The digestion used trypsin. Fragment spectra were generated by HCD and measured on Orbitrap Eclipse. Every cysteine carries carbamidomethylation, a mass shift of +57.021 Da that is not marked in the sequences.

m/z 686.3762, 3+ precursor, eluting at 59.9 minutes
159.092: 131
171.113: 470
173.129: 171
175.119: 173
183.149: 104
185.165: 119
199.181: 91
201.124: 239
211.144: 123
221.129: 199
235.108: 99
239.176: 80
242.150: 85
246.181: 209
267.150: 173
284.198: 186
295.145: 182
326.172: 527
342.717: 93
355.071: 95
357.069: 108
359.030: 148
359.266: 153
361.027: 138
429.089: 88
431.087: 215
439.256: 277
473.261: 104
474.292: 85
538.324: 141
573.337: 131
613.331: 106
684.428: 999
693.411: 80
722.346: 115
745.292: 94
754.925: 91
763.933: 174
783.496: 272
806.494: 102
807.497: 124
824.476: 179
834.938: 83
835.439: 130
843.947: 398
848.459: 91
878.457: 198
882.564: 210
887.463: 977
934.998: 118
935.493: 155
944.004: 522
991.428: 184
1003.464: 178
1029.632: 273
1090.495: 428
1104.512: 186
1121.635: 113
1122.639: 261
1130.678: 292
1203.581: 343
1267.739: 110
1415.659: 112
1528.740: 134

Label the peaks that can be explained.
y2+ (246.18) | y3+ (359.27) | y4+ (474.29) | y6+ (684.43) | y6++ (342.72) | y7+ (783.50) | y8+ (882.56) | y9+ (1029.63) | y10+ (1130.68) | y11+ (1267.74) | y14++ (763.93) | y15++ (843.95) | y16++ (887.46) | y17++ (944.00) | b2+ (171.11) | b3+ (284.20) | y14-H2O++ (754.93) | y15-H2O++ (834.94) | y15-NH3++ (835.44) | y16-H2O++ (878.46) | y17-H2O++ (935.00) | y17-NH3++ (935.49) | int LS-CO (173.13) | int PL-CO (183.15) | int LS (201.12) | int PL (211.14) | int PLD (326.17) | int PLDL (439.26) | int PLDLV (538.32)

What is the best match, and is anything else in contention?
- GILSCGTTHTFVVPLDLVK (99%)

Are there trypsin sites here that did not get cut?
No missed sites.

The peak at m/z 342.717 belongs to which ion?
m/z 342.717 is y6++: the last 6 residues (PLDLVK), charge 2+.